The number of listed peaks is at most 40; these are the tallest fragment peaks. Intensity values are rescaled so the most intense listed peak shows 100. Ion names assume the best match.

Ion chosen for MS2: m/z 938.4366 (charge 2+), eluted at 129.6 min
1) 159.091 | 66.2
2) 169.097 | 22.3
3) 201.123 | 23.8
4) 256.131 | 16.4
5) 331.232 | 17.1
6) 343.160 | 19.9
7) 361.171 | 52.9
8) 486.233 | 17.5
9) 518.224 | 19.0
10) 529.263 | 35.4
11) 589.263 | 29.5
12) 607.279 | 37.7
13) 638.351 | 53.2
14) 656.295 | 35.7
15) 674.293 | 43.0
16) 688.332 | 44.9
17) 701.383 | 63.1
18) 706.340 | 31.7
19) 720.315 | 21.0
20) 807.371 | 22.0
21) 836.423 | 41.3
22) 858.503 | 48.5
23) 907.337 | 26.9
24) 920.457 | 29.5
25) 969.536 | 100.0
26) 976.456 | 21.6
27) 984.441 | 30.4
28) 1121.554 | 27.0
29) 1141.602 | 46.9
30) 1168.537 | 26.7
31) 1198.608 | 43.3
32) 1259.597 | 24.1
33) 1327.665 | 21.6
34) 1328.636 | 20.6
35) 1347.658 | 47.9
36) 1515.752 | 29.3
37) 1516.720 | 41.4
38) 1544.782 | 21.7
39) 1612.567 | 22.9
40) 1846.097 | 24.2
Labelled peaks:
| m/z | ion |
|---|---|
| 331.232 | y3 |
| 807.371 | y16-17^2 |
| 907.337 | b10 |
| 969.536 | y9 |
| 1141.602 | y11 |
| 1198.608 | y12 |
| 1327.665 | y13 |
Match: SSASSEEGGDPADQVQALK [0.85]
PTMs: none; Bond coverage: 5 of 18; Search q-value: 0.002; Observed mass: 1874.859 Da; Residues the ladder does not order: S1-E6, G9-D10, P11-Q16, A17-K19

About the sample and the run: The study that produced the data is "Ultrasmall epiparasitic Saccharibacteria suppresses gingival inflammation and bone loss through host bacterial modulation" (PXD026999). Origin (species): Schaalia odontolytica. The study asks how association with the ultrasmall epibiont Saccharibacteria (TM7) changes its host bacterium Schaalia odontolytica XH001 and its ability to induce periodontal inflammation. Cell wall proteomes of XH001 cultures with and without the TM7 epibiont (5 biological replicates each) were compared by nanoLC-MS/MS. Sample details: material: cell wall; medium: brain heart infusion (BHI) broth; time: 24 h growth; extract: mutanolysin-released cell wall proteins. Digested with trypsin. Note that the instrument was Orbitrap Fusion.